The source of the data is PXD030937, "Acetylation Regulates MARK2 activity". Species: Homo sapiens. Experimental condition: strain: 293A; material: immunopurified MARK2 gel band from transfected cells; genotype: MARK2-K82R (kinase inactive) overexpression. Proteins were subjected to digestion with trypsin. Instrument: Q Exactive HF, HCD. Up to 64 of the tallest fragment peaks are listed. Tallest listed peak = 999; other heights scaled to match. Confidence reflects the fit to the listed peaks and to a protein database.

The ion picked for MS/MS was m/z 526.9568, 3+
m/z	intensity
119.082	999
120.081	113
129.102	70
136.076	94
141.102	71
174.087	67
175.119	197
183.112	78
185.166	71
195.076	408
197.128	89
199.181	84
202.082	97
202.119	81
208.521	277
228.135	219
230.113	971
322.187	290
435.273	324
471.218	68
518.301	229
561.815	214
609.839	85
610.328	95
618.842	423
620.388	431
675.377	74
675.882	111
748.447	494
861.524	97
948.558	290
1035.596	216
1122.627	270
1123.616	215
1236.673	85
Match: TQLNSSSLQK[+57.0215]LFR (good)
Modifications: carbamidomethylation on K10 | Monoisotopic mass: 1577.8526 Da | Error: -2.5 ppm | Share of listed intensity explained: 68% | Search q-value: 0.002 | Source protein: Serine/threonine-protein kinase MARK2 (MARK2, Q7KZI7) | Location: 87-99 | Neutral mass: 1577.849 Da | Order not shown by the fragments: T1-Q2
Labelled peaks:
175.119  y1
322.187  y2
435.273  y3
620.388  y4
748.447  y5
861.524  y6
948.558  y7
1035.596  y8
518.301  y8^2
1122.627  y9
561.815  y9^2
1236.673  y10
618.842  y10^2
675.377  y11^2
230.113  b2
609.839  y10-18^2
610.328  y10-17^2
202.119  a2
174.087  NS-28 internal
202.082  NS internal
228.135  LN internal
120.081  imm. F
675.882  y11^2 13C